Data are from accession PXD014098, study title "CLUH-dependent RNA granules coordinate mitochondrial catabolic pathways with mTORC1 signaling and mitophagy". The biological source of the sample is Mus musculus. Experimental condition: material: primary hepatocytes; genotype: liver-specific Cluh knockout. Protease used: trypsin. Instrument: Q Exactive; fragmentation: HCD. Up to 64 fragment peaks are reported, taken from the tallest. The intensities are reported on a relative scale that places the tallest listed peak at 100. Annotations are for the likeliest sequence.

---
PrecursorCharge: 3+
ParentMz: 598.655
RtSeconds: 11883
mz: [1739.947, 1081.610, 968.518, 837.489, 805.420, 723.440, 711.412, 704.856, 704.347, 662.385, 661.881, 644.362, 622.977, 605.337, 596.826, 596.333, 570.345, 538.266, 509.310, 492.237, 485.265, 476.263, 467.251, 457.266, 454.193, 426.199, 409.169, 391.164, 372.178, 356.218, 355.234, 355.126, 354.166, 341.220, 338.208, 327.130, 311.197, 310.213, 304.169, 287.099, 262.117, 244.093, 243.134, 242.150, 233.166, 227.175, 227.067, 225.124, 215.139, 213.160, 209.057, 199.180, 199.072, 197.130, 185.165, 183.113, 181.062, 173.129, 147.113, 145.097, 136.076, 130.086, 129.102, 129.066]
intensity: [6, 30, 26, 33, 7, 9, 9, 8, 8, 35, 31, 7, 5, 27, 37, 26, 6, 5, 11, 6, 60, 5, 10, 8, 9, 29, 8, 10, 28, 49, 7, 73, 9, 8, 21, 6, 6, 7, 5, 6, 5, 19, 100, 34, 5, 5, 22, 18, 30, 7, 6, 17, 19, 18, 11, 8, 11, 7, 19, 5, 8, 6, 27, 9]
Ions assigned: 147.11 y1 +K | 509.31 y4 +FSK | 723.44 y6 +TI | 837.49 y7 +N | 968.52 y8 +M | 1081.61 y9 +L | 605.34 y10^2+ +Q | 661.88 y11^2+ +I | 711.41 y12^2+ +V | 129.10 y1-H2O | 130.09 y1-NH3 | 596.33 y10-H2O^2+ | 596.83 y10-NH3^2+ | 227.07 b2-H2O | 355.13 b3-H2O | 454.19 b4-H2O | 341.22 internal QVI | 355.23 internal IQL | 662.39 y11^2+ isotope
Likeliest peptide: EDQVIQLMNTIFSKK
Probability correct: 0.99
Theoretical neutral mass: 1792.9393 Da | Backbone bonds with an ion: 9 of 14 | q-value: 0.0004 | From protein: Dolichyl-diphosphooligosaccharide--protein glycosyltransferase subunit 2 (Rpn2, Q9DBG6) | Position in protein: 230-244 | Taxon: Mus musculus | Precursor neutral mass: 1792.943 Da | Order not fixed by the main ion series: E1-Q3, T10-I11, F12-K14